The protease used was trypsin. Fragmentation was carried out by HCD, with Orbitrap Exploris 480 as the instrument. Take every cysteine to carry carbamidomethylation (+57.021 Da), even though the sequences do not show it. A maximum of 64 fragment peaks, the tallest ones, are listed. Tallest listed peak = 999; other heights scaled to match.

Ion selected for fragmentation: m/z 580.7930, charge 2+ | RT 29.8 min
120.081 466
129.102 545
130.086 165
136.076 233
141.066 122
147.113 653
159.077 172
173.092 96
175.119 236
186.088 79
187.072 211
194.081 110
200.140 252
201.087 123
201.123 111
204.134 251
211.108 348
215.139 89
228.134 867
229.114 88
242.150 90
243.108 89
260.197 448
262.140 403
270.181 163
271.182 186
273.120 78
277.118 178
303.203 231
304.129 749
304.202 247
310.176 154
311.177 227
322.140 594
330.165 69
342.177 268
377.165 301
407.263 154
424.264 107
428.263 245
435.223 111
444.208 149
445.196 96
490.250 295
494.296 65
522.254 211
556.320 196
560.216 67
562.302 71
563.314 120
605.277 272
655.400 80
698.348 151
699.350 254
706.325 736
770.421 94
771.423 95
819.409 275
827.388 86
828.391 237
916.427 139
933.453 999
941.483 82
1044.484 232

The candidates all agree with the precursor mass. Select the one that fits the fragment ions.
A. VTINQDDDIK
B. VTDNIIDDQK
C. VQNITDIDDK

C
In terms of matched b and y ions, the counts are 5 for A, 2 for B and 10 for C.

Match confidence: 99%
Explained peaks:
- y(1)+, 147.113
- y(2)+, 262.140
- y(3)+, 377.165
- y(4)+, 490.250
- y(5)+, 605.277
- y(6)+, 706.325
- y(7)+, 819.409
- y(8)+, 933.453
- b(2)+, 228.134
- b(3)+, 342.177
- y(1)-H2O+, 129.102
- y(1)-NH3+, 130.086
- y(8)-NH3+, 916.427
- y(9)-NH3+, 1044.484
- y(9)-H2O++, 522.254
- b(2)-NH3+, 211.108
- a(2)+, 200.140
- internal IT, 215.139
- internal QN, 243.108
- internal ITD, 330.165
- internal NITD, 444.208
- internal TDID, 445.196